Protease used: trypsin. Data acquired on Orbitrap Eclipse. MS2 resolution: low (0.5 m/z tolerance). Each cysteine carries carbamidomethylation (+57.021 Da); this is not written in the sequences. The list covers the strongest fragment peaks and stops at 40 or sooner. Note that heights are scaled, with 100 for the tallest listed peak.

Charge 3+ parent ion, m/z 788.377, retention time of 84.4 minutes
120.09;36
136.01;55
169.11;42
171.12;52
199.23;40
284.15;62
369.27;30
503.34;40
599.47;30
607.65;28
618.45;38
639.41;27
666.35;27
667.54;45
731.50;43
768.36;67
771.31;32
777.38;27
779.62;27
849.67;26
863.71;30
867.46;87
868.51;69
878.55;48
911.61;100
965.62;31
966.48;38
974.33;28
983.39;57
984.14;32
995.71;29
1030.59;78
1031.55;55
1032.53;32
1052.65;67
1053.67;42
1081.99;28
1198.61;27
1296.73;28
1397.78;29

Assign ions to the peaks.
| m/z | ion |
|---|---|
| 503.34 | y5 |
| 618.45 | y6 |
| 731.50 | y7 |
| 878.55 | y8 |
| 965.62 | y9 |
| 1052.65 | y10 |
| 667.54 | y13^2 |
| 639.41 | b5 |
| 768.36 | b6 |
| 867.46 | b7 |
| 1030.59 | b8 |
| 1198.61 | b10 |
| 120.09 | imm. F |
| 136.01 | imm. Y |
| 1031.55 | b8+i |
| 1053.67 | y10+i |

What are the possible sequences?
HEDEQEVYPALSSFLDTGAVR (99%)

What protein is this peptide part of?
Uncharacterized protein (TGME49_276890, A0A125YIQ5), residues 193 to 213.

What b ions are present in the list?
b5, b6, b7, b8 and b10.

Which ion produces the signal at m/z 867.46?
Peak at m/z 867.46, assigned b7: the first 7 residues (HEDEQEV), charge 1+.

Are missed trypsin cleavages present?
Missed sites: 0.